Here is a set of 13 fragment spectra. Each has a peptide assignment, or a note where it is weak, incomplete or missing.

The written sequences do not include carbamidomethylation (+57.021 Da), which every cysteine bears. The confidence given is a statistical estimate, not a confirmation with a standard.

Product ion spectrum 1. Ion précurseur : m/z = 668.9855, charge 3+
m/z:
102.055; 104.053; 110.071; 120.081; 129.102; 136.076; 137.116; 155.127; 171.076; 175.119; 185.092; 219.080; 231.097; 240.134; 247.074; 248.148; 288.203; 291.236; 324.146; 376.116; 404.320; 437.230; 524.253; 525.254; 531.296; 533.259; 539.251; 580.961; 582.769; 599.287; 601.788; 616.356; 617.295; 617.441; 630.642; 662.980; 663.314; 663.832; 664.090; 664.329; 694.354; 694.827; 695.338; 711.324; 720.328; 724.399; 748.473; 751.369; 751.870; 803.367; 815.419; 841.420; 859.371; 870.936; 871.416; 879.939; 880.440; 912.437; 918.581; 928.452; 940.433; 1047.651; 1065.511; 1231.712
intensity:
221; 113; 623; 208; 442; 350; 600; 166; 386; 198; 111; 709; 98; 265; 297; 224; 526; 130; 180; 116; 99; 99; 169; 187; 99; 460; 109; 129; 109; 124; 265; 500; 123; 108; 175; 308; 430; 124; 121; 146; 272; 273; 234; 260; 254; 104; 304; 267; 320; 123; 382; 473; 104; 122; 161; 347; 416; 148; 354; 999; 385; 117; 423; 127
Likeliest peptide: DMEKIWHHSFYNELR, confident, 99%
PTMs: none
Calculated mass: 2003.9312 Da
Error: +1.7 ppm
Matched intensity: 64%
Bonds covered: 12 of 14
Stretches of unproven order: Y11-E13
Marked peaks:
102.055  E immonium
104.053  M immonium
110.071  H immonium
120.081  F immonium
136.076  Y immonium
175.119  y1
219.080  a2
247.074  b2
288.203  y2
324.146  int(WH)
376.116  b3
437.230  int(IWH)
524.253  y8-H2O++
533.259  y8++
539.251  b8++
582.769  b9++
599.287  b5-H2O
601.788  y9++
617.295  b5
630.642  y14+++
662.980  parent-H2O+++
663.314  parent-NH3+++
694.354  y5
694.827  y10++
751.369  y11++
751.870  y11++ iso1
815.419  y12++
841.420  y6
859.371  b13++
870.936  y13-H2O++
879.939  y13++
880.440  y13++ iso1
912.437  a7
928.452  y7
940.433  b7
1065.511  y8

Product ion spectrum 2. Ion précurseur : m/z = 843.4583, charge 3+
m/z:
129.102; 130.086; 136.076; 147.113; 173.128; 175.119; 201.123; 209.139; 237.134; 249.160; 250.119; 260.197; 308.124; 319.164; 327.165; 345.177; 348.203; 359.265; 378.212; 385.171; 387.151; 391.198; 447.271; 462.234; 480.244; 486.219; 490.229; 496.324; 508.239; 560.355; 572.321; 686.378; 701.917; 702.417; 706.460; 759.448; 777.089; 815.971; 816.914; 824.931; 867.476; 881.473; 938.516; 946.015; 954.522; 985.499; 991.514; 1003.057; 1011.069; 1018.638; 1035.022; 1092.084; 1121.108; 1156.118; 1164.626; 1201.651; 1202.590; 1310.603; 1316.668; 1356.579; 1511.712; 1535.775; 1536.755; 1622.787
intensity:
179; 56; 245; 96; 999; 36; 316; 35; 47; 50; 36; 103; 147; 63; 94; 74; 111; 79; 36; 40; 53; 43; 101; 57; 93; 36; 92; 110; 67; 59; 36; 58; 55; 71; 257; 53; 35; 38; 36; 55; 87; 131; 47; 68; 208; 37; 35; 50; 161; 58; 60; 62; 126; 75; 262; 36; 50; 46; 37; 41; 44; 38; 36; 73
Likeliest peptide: SLSGYINYLDRNNPSKPLHVIK, confident, 99%
PTMs: none
Calculated mass: 2527.3547 Da
Error: -0.6 ppm
Matched intensity: 74%
Bonds covered: 13 of 21
Stretches of unproven order: S1-L2, N7-Y8, L9-D10, R11-N13, P14-K16, P17-L18
Marked peaks:
129.102  y1-H2O
130.086  y1-NH3
136.076  Y immonium
147.113  y1
173.128  a2
201.123  b2
209.139  int(HV-CO)
237.134  int(HV)
260.197  y2
308.124  int(SGY)
327.165  b4-H2O
345.177  b4
348.203  int(PLH)
359.265  y3
391.198  int(YIN)
447.271  int(PLHV)
480.244  a5
490.229  b5-H2O
496.324  y4
508.239  b5
560.355  int(PLHVI)
701.917  y12++
702.417  y12++ iso1
706.460  y6
815.971  y14++
946.015  y16-NH3++
954.522  y16++
1011.069  y17++
1018.638  y9
1121.108  y19++
1156.118  y20-NH3++
1164.626  y20++

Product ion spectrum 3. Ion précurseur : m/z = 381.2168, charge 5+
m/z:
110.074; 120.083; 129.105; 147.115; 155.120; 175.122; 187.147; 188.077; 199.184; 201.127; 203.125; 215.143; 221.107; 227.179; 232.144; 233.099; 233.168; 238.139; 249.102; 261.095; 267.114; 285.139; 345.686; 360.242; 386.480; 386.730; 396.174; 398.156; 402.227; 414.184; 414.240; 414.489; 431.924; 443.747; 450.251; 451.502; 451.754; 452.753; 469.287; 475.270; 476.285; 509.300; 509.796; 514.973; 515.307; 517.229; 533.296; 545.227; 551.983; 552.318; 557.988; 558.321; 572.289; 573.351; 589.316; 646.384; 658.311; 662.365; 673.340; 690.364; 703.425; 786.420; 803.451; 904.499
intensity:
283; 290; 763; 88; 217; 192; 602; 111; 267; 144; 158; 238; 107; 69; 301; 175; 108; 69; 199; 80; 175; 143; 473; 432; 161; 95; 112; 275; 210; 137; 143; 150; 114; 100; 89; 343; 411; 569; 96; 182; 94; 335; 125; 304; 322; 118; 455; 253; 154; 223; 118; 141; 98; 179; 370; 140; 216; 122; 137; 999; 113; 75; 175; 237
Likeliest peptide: [Acetyl]-RSTGKANKITITNDKGR, confident, 99%
PTMs: acetylation on the N-terminus
Calculated mass: 1901.0443 Da
Error: +1.8 ppm
Matched intensity: 36%
Bonds covered: 10 of 16
Stretches of unproven order: R1-N7
Marked peaks:
175.122  y1
232.144  y2
238.139  y4++
345.686  y6++
360.242  y3
402.227  y7++
443.747  y8-H2O++
452.753  y8++
475.270  y4
509.300  y9++
572.289  y5-NH3
573.351  y10++
589.316  y5
673.340  y6-NH3
690.364  y6
786.420  y7-NH3
803.451  y7
904.499  y8

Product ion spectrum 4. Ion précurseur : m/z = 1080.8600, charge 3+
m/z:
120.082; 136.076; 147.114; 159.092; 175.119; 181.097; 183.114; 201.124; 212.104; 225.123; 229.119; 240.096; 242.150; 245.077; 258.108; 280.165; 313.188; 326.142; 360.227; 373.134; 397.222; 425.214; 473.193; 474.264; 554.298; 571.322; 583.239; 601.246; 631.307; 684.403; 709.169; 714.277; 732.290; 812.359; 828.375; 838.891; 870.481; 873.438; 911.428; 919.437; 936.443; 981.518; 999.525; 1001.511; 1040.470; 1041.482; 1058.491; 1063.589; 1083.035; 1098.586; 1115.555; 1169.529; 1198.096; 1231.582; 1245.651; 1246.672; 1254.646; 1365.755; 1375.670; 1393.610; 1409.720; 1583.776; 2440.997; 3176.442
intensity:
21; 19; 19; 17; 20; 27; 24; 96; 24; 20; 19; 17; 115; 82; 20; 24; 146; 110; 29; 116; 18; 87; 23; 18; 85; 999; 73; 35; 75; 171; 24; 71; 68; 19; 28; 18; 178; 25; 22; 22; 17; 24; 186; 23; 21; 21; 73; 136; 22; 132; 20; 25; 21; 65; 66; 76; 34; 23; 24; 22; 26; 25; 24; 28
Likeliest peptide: [Acetyl]-KEVDEQMLSVQSKNSSYFVEWIPNNVK, fairly confident, 85%
PTMs: acetylation on the N-terminus
Calculated mass: 3239.5809 Da
Error: -7.0 ppm
Matched intensity: 60%
Bonds covered: 10 of 26
Stretches of unproven order: K1-S15, S16-Y17, N25-V26
Marked peaks:
120.082  F immonium
136.076  Y immonium
147.114  y1
159.092  W immonium
183.114  int(LS-H2O)
201.124  int(LS)
212.104  int(PN)
229.119  int(EV)
240.096  int(EQ-H2O)
245.077  int(DE)
258.108  int(EQ)
360.227  y3
373.134  int(DEQ)
397.222  int(WIP)
425.214  int(PNNV)
474.264  y4
554.298  y5-NH3
571.322  y5
684.403  y6
870.481  y7
873.438  b15++
981.518  y8-H2O
999.525  y8
1098.586  y9
1245.651  y10
1375.670  b23-NH3++

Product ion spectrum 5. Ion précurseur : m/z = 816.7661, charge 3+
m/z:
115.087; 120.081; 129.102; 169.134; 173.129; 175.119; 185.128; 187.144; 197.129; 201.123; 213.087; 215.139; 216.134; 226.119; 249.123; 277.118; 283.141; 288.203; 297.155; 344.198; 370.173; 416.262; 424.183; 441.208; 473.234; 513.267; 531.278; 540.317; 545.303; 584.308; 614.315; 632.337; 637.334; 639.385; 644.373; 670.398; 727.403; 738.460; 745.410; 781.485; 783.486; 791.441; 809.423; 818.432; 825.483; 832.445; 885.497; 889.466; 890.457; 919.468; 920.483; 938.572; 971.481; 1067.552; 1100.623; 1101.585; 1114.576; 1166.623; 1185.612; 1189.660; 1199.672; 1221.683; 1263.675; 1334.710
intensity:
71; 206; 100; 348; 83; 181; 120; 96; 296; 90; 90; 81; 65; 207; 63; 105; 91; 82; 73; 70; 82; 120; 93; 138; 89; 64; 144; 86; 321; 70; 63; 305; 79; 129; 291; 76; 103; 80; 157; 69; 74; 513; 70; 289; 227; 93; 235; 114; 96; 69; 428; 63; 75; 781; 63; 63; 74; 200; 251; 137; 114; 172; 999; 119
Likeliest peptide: SKDTVTISGPQAPVFEFVEQLR, confident, 99%
PTMs: none
Calculated mass: 2447.2696 Da
Error: +2.8 ppm
Matched intensity: 69%
Bonds covered: 16 of 21
Stretches of unproven order: S1-K2, D3-V5, T6-I7, P10-Q11
Marked peaks:
120.081  F immonium
169.134  int(PV-CO)
173.129  int(TV-CO)
175.119  y1
187.144  int(TI-CO)
197.129  int(PV)
201.123  int(TV)
215.139  int(TI)
216.134  b2
226.119  int(PQ)
249.123  int(FE-CO)
277.118  int(FE)
283.141  int(GPQ)
288.203  y2
297.155  int(PQA)
344.198  int(PVF)
370.173  int(SGPQ)
416.262  y3
513.267  b5-H2O
531.278  b5
545.303  y4
584.308  b12-H2O++
614.315  b6-H2O
644.373  y5
727.403  b7-H2O
745.410  b7
791.441  y6
832.445  b8
889.466  b9
920.483  y7
1067.552  y8
1114.576  b11
1166.623  y9
1185.612  b12
1263.675  y10
1334.710  y11

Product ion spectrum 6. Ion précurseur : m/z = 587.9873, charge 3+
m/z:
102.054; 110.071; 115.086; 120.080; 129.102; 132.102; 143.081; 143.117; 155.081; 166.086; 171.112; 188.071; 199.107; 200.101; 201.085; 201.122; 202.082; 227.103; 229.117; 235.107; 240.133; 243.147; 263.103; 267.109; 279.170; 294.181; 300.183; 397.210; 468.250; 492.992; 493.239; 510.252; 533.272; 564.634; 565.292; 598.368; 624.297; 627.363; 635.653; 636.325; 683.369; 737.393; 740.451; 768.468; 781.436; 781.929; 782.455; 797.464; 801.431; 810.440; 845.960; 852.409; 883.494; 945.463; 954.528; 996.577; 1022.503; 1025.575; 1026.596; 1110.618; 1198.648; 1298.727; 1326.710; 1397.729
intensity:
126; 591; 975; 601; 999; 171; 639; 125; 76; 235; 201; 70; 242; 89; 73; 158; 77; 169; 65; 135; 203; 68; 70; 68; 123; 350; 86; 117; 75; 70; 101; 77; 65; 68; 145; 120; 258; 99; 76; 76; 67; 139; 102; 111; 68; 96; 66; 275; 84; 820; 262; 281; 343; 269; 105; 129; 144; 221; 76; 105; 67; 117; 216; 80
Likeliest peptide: AAGASRIIGIDINSEKF, confident, 99%
PTMs: none
Calculated mass: 1760.9421 Da
Error: -1.1 ppm
Matched intensity: 53%
Bonds covered: 12 of 16
Stretches of unproven order: A4-I7, S14-E15
Marked peaks:
102.054  E immonium
115.086  a2
120.080  F immonium
143.081  b2
143.117  int(IG-CO)
166.086  y1
171.112  int(IG)
200.101  b3
201.122  int(ID-CO)
202.082  int(NS)
229.117  int(ID)
294.181  y2
510.252  y4
624.297  y5
627.363  b7
737.393  y6
740.451  b8
781.929  y14++
797.464  b9
801.431  y15-H2O++
810.440  y15++
845.960  y16++
852.409  y7
1022.503  y9
1025.575  b11

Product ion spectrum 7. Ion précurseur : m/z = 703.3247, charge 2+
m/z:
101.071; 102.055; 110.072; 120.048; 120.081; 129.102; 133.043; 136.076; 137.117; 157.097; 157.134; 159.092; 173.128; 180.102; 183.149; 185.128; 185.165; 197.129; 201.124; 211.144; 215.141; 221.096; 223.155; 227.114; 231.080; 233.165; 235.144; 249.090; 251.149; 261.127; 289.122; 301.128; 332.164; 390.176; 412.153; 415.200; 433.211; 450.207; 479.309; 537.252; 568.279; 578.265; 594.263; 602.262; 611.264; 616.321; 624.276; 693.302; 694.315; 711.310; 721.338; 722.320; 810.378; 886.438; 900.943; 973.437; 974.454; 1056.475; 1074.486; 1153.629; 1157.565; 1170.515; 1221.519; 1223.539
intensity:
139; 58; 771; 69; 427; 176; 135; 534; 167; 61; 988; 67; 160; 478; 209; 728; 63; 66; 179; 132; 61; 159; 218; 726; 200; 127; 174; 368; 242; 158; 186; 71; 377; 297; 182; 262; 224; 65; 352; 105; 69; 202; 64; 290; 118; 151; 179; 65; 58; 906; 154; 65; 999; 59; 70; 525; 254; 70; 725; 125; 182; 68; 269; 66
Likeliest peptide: AIM[Oxidation]TYVSSFYHA, confident, 99%
PTMs: oxidation on M3
Calculated mass: 1404.6384 Da
Error: -2.5 ppm
Matched intensity: 69%
Bonds covered: 9 of 11
Stretches of unproven order: A1-I2, H11-A12
Marked peaks:
110.072  H immonium
120.081  F immonium
136.076  Y immonium
157.134  a2
185.128  b2
221.096  int(M[Oxidation]T-CO)
227.114  y2
231.080  int(M[Oxidation]T-H2O)
249.090  int(M[Oxidation]T)
261.127  int(IM[Oxidation])
301.128  int(YH)
332.164  b3
390.176  y3
412.153  int(M[Oxidation]TY)
415.200  b4-H2O
433.211  b4
537.252  y4
578.265  b5-H2O
602.262  y10-H2O++
611.264  y10++
624.276  y5
693.302  y6-H2O
694.315  parent-H2O++
711.310  y6
810.378  y7
973.437  y8
1056.475  y9-H2O
1074.486  y9
1221.519  y10

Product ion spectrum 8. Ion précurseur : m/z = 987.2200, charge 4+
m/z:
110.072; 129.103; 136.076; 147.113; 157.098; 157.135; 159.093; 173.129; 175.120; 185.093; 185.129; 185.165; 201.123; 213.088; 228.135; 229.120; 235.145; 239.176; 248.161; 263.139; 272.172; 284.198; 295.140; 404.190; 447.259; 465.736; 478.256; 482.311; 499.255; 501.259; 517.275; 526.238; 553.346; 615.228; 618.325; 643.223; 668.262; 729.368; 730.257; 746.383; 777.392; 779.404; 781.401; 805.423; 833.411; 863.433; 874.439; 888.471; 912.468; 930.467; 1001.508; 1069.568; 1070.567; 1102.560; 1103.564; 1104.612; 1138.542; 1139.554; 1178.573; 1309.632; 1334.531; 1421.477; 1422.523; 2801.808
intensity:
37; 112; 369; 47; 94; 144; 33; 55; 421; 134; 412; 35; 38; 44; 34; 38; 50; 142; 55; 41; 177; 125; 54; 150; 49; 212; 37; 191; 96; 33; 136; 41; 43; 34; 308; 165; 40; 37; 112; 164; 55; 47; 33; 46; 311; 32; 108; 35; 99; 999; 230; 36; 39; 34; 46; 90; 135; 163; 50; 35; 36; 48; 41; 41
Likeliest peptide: AYGNCVTVCNMEN[Deamidated]LDPLGIHTGESIVVAPSQTLNDR, doubtful, 25%; or AYGN[Deamidated]CVTVCNMENLDPLGIHTGESIVVAPSQTLNDR, doubtful, 25%; or AYGNCVTVCN[Deamidated]MENLDPLGIHTGESIVVAPSQTLNDR, doubtful, 25%; or AYGNCVTVCNMENLDPLGIHTGESIVVAPSQTLNDR with an M+1 precursor, doubtful, 15%
Marked peaks (top candidate):
110.072  H immonium
136.076  Y immonium
157.098  int(PS-CO)
173.129  int(VT-CO)
175.120  y1
185.093  int(PS)
201.123  int(VT)
213.088  int(DP)
228.135  int(LN)
229.120  int(N[Deamidated]L)
284.198  int(LGI)
404.190  y3
465.736  y8++
501.259  y9++
517.275  y4
618.325  y5
746.383  y6
833.411  y7
912.468  y17++
930.467  y8
1001.508  y9

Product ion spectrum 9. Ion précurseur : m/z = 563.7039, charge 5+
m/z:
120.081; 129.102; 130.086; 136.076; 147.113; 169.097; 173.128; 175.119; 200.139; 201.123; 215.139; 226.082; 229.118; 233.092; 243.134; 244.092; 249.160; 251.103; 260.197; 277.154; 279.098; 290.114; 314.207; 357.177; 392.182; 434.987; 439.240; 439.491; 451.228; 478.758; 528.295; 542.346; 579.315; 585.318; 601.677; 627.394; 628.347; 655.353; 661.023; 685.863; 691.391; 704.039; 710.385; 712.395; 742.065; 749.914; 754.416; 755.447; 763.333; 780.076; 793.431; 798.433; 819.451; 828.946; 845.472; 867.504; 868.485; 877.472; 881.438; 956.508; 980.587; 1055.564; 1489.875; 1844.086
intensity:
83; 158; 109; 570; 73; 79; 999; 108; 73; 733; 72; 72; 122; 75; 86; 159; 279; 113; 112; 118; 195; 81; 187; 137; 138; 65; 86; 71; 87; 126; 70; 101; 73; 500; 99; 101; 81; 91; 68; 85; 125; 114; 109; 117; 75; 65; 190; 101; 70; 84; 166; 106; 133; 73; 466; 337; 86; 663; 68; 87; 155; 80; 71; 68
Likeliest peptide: SLLYDLENLPASKDSIVHQAGM[Oxidation]LKR, confident, 99%
PTMs: oxidation on M22
Calculated mass: 2813.4746 Da
Error: +3.0 ppm
Matched intensity: 72%
Bonds covered: 16 of 24
Stretches of unproven order: S1-L2, D5-L6, N8-L9, S15-I16, A20-K24
Marked peaks:
136.076  Y immonium
169.097  int(PA)
173.128  a2
175.119  y1
200.139  y3-NH3++
201.123  b2
215.139  int(LE-CO)
226.082  int(EN-H2O)
229.118  int(DL)
243.134  int(LE)
244.092  int(EN)
249.160  int(LY-CO)
251.103  int(YD-CO)
277.154  int(LY)
279.098  int(YD)
314.207  b3
357.177  int(LEN)
392.182  int(LYD)
478.758  y8++
528.295  y9++
585.318  y16+++
627.394  y6-CH4SO
628.347  y11++
661.023  y18+++
685.863  y12++
691.391  y6
704.039  y19+++
749.914  y13++
755.447  y7-CH4SO
780.076  y21+++
793.431  y14++
819.451  y7
828.946  y15++
845.472  y16-CH4SO++
877.472  y16++
956.508  y8

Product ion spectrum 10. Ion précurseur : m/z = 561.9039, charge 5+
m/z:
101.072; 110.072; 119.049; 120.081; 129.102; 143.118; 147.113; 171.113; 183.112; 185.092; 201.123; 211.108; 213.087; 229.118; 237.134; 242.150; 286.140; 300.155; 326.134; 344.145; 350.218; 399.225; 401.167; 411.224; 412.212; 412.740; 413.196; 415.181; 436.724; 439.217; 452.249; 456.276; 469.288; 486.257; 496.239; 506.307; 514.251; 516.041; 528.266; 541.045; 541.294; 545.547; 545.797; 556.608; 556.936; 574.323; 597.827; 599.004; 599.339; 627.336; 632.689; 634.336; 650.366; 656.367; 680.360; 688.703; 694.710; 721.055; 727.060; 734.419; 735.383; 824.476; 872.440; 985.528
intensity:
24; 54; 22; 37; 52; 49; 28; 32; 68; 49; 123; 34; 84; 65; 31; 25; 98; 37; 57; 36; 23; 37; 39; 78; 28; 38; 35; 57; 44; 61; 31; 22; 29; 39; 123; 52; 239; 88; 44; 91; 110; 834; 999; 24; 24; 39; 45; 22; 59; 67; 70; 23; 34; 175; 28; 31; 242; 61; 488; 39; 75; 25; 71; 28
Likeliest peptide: EVDIGIPDATGRLEILQIHTKN[Deamidated]MKL, tentative, 40%; or EVDIGIPDATGRLEILQ[Deamidated]IHTKNMKL, doubtful, 30%; or EVDIGIPDATGRLEILQIHTKNMKL with an M+1 precursor, doubtful, 20%
Marked peaks (top candidate):
110.072  H immonium
201.123  a2
211.108  b2-H2O
229.118  b2
326.134  b3-H2O
344.145  b3
436.724  y7++
439.217  b4-H2O
496.239  b5-H2O
514.251  b5
599.004  y15+++
627.336  b6
632.689  y16+++
656.367  y17+++
694.710  y18+++
727.060  y19+++
872.440  y7
985.528  y8

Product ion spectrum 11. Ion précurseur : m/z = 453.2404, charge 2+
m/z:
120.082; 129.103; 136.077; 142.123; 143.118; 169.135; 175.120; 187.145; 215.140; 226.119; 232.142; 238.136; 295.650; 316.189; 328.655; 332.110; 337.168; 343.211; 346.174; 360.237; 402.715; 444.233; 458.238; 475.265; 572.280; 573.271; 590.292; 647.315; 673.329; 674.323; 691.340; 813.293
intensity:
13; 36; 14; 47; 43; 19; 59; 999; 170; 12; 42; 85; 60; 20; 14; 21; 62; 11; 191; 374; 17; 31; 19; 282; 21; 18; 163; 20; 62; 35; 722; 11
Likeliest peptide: TITN[Deamidated]DKGR, confident, 99%
PTMs: deamidation on N4
Calculated mass: 904.4614 Da
Error: +5.3 ppm
Matched intensity: 93%
Bonds covered: 7 of 7
Stretches of unproven order: none
Marked peaks:
175.120  y1
187.145  a2
215.140  b2
232.142  y2
238.136  y4++
295.650  y5++
316.189  b3
332.110  int(TN[Deamidated]D)
337.168  y6-H2O++
343.211  y3-NH3
346.174  y6++
360.237  y3
402.715  y7++
444.233  parent-H2O++
458.238  y4-NH3
475.265  y4
572.280  y5-H2O
573.271  y5-NH3
590.292  y5
673.329  y6-H2O
691.340  y6

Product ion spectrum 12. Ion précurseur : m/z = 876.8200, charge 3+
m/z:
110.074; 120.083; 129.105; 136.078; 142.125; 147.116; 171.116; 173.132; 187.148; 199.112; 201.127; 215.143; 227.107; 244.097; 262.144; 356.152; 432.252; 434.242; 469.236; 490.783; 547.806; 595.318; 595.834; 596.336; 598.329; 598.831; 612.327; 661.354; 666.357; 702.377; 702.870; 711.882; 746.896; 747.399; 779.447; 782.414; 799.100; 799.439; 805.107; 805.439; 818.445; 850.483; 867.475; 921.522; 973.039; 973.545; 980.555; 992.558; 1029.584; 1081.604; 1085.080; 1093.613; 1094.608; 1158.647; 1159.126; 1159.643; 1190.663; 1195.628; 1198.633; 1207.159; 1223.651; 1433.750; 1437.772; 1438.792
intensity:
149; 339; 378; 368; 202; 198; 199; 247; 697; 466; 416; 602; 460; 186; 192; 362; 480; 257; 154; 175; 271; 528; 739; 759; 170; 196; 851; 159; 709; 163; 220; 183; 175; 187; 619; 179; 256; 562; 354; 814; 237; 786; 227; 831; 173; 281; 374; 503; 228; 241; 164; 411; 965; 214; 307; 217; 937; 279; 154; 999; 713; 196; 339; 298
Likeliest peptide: TITGLN[Deamidated]VLRIINEPTAAAIAYGLDK, tentative, 50%; or TITGLNVLRIINEPTAAAIAYGLDK with an M+1 precursor, doubtful, 25%; or TITGLNVLRIIN[Deamidated]EPTAAAIAYGLDK, doubtful, 15%
Marked peaks (top candidate):
129.105  y1-H2O
136.078  Y immonium
147.116  y1
187.148  a2
215.143  b2
262.144  y2
432.252  y4
595.318  y5
595.834  y12++
596.336  y12++ iso1
666.357  y6
779.447  y7
850.483  y8
921.522  y9
992.558  y10
1093.613  y11
1190.663  y12
1433.750  y14

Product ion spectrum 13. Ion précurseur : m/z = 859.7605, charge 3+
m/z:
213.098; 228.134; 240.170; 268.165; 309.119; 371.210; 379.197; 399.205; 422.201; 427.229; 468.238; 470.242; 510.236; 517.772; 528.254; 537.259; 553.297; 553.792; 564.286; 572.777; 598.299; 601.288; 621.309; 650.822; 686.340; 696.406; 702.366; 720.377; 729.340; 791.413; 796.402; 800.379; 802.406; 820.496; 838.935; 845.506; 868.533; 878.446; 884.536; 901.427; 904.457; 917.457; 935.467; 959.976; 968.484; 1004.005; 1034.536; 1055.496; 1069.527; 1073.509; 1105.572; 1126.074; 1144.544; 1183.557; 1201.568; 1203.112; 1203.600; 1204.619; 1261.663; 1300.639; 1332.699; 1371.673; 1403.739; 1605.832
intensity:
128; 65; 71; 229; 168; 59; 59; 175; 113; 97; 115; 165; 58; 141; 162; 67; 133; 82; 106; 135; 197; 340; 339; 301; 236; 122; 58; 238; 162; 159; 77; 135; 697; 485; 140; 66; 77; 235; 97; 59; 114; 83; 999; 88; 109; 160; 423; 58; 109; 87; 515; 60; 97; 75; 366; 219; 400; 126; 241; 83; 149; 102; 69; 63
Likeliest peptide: [Carbamyl]-QPGLMAQMATTAAGVAVGSAVGHTLGH with an M+1 precursor, leaning, 75%; or [Carbamyl]-Q[Deamidated]PGLMAQMATTAAGVAVGSAVGHTLGH, doubtful, 10%
Marked peaks (top candidate):
213.098  y2
228.134  int(AGV)
268.165  int(PGL)
309.119  b3-NH3
399.205  int(PGLM)
422.201  b4-NH3
427.229  y4
468.238  y10++
470.242  int(PGLMA)
517.772  y11++
564.286  y5
598.299  int(PGLMAQ)
621.309  y6
702.366  y16++
720.377  y7
791.413  y8
802.406  y26+++
838.935  y19++
878.446  y9
904.457  y20++
917.457  y10-H2O
935.467  y10
959.976  y21-NH3++
968.484  y21++
1004.005  y22++
1034.536  y11
1069.527  y23++
1105.572  y12
1126.074  y24++
1203.112  y26++
1261.663  y14
1332.699  y15
1403.739  y16
1605.832  y18

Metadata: Sample source (organism): Homo sapiens. Fragmented by HCD.